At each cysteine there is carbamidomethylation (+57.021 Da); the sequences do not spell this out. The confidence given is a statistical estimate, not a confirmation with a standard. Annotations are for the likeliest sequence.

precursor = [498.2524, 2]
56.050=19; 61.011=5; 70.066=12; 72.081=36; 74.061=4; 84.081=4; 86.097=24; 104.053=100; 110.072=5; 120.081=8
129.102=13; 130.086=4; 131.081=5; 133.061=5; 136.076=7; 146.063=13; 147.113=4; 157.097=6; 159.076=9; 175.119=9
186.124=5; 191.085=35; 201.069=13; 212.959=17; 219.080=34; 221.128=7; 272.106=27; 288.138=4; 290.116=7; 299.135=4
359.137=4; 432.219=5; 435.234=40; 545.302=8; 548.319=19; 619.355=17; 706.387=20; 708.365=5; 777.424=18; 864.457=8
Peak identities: 104.053 [M immonium] | 72.081 [V immonium] | 86.097 [L/I immonium] | 129.102 [a2] | 175.119 [y1] | 545.302 [y4] | 136.076 [Y immonium] | 157.097 [b2] | 708.365 [y5] | 432.219 [y3] | 288.138 [b3]
Peptide: VGMYLEQR (0.99)
PTMs: none; Elemental formula: C43H70N12O13S; Theoretical neutral mass: 994.4906 Da; Explained intensity: 37%; Bonds covered: 5 of 7; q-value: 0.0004; Source protein: Translocase of outer membrane 40 kDa subunit (CNAG_03931, J9VJ56); Position in protein: 321-328; Species: Cryptococcus neoformans; Observed mass: 994.490 Da; Residues the ladder does not order: V1-G2, E6-Q7

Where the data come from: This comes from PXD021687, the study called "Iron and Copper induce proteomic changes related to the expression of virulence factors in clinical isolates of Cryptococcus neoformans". The sample was sourced from Cryptococcus neoformans VNI. Sample conditions: strain: clinical isolate 2807 (VNI); material: cytoplasmic protein extract of yeast cells; medium: minimal medium. Protein cleavage by trypsin. The mass spectrometer used for acquisition was Q Exactive HF.